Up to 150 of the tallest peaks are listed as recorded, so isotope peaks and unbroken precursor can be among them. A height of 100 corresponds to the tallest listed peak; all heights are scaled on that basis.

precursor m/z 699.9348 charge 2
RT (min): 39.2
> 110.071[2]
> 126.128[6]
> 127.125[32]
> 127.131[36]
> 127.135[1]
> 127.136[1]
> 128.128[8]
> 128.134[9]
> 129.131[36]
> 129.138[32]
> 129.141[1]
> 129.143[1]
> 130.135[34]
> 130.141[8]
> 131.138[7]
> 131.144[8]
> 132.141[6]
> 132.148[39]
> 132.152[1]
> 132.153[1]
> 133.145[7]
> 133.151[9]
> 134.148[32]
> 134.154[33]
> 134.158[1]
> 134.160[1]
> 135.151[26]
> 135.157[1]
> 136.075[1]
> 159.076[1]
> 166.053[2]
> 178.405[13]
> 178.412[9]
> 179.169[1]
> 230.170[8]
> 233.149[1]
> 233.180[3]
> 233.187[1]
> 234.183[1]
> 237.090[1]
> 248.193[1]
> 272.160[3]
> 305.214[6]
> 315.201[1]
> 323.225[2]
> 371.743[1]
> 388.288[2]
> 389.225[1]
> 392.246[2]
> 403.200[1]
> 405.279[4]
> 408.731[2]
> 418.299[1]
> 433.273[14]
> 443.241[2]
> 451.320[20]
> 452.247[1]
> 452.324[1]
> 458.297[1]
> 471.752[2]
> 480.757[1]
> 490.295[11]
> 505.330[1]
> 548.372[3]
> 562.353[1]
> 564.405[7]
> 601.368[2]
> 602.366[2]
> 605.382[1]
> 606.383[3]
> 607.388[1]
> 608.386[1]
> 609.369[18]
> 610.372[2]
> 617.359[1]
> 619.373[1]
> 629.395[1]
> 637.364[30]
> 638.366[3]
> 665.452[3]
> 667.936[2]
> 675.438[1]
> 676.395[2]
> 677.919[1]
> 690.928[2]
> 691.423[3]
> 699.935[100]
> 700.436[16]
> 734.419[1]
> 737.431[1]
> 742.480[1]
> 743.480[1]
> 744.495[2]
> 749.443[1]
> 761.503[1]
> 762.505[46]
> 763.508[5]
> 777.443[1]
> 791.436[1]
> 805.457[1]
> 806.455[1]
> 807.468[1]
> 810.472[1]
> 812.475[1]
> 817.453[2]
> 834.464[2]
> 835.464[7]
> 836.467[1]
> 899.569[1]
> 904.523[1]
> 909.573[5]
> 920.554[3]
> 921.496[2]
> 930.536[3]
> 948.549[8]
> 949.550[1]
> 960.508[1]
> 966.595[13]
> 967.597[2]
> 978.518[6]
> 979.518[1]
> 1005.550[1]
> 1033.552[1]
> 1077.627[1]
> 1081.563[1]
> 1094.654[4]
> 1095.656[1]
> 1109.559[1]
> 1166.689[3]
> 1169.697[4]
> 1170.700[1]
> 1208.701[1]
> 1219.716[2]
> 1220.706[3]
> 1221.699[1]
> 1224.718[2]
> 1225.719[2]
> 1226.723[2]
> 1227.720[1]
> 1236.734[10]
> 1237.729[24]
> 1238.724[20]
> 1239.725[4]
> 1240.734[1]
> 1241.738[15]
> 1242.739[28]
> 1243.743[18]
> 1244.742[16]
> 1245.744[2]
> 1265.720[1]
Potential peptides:
1. [+304.2071]-QGFPTIK[+304.2071] (prob. 99%)
PTMs: a TMTpro tag on the N-terminus and a TMTpro tag on K7; Intensity explained: 72%; Bonds covered: 6 of 6; Protein match: Protein disulfide-isomerase A6 (PDIA6, Q15084); Protein positions: 96-102; Observed mass: 1397.855 Da; Specificity: one end was not made by the enzyme
Explained peaks: reporter at 126.128; reporter at 127.125; reporter at 127.131; reporter at 127.135; reporter at 127.136; reporter at 128.128; reporter at 128.134; reporter at 129.131; reporter at 129.138; reporter at 129.141; reporter at 129.143; reporter at 130.135; reporter at 130.141; reporter at 131.138; reporter at 131.144; reporter at 132.141; reporter at 132.148; reporter at 132.152; reporter at 132.153; reporter at 133.145; reporter at 133.151; reporter at 134.148; reporter at 134.154; reporter at 134.158; reporter at 134.160; reporter at 135.151; reporter at 135.157; cleaved tag at 305.214; int(GFPT) at 403.200; a1 at 405.279; b1 at 433.273; y1 at 451.320; y1 isotope at 452.324; b2 at 490.295; y2 at 564.405; a3 at 609.369; a3 isotope at 610.372; b3 at 637.364; b3 isotope at 638.366; y3 at 665.452; prec-H2O^2+ at 690.928; prec-NH3^2+ at 691.423; prec^2+ at 699.935; prec^2+ isotope at 700.436; b4 at 734.419; y4-H2O at 744.495; y4 at 762.505; y4 isotope at 763.508; a5 at 807.468; b5-H2O at 817.453; b5 at 835.464; b5 isotope at 836.467; y5 at 909.573; a6 at 920.554; b6-H2O at 930.536; b6 at 948.549; b6 isotope at 949.550; y6 at 966.595; y6 isotope at 967.597

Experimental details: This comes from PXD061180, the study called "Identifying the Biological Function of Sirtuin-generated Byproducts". Organism: Homo sapiens. Experimental condition: strain: HCT116; material: cell lysate; extract: soluble fraction after 48-58 °C heat gradient; multiplexed treatments: water control, O-acetyl-ADP-ribose, ADP-ribose, nicotinamide, NAD, AMP (1 mM each). The peptides come from proteins digested with trypsin. Fragmentation by HCD; spectra measured on Orbitrap Fusion Lumos.